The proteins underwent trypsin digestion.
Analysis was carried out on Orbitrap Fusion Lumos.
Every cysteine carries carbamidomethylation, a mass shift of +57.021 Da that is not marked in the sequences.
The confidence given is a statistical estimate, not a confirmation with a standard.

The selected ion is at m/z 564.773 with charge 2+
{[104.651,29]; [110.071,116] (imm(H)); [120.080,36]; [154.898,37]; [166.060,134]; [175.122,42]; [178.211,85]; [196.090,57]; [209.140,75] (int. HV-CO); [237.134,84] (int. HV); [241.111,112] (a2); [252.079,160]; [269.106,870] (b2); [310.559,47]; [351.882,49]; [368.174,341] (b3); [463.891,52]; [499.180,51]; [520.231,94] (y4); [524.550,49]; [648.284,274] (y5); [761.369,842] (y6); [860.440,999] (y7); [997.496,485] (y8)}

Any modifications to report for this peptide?
No, none.

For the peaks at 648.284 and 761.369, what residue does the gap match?
Peak-to-peak difference 113.085; matches leucine or isoleucine (L/I), residue mass 113.084.

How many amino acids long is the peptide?
Residue count: 9.

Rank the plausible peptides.
  MHVLQCQGR: almost certain, 99%

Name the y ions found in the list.
y4, y5, y6, y7 and y8.

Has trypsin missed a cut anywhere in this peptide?
No.

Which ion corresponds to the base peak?
Peak m/z 860.440 -> y7: the last 7 residues (VLQCQGR), charge 1+.

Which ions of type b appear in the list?
b2 and b3.